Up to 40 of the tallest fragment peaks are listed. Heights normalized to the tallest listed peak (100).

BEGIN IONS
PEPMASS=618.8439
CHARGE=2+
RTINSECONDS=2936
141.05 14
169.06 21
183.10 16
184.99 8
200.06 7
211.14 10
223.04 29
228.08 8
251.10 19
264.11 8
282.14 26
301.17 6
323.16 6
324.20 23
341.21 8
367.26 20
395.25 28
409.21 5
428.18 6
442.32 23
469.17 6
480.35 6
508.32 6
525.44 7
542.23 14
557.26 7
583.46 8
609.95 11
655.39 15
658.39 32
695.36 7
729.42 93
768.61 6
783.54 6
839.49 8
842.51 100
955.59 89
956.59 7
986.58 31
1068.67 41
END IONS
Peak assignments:
ion	m/z
y3	341.21
y4	428.18
y6	542.23
y7	655.39
y9	839.49
y10	986.58
b2	251.10
b4	469.17
b6	695.36
y3-H2O	323.16
y3-NH3	324.20
a2	223.04
prec-H2O^2+	609.95
Candidates: {"HLFAILGGSEGK(+8)": "99%"}
PTMs: a heavy SILAC label on K12
Chemical formula: C50[13C]6H89N13[15N]2O16
Monoisotopic mass: 1235.6754 Da
Explained intensity: 23%
Bond coverage: 7 of 11
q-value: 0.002
Organism: Homo sapiens
Measured neutral mass: 1235.673 Da
Residues the ladder does not order: H1-L2, E10-K12

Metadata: The sample was obtained from Homo sapiens. The sample: strain: HEK293 Flp-In T-REx; material: whole cell lysate; medium: SILAC DMEM high glucose with 10% dialyzed FBS; time: 72 h after siRNA transfection; silac mix: TRABD siRNA versus non-targeting siRNA. Proteolysis: trypsin. Peptides were fragmented with HCD and the spectra were recorded on Orbitrap Ascend. Fragments were measured at unit resolution, so match them within 0.5 m/z.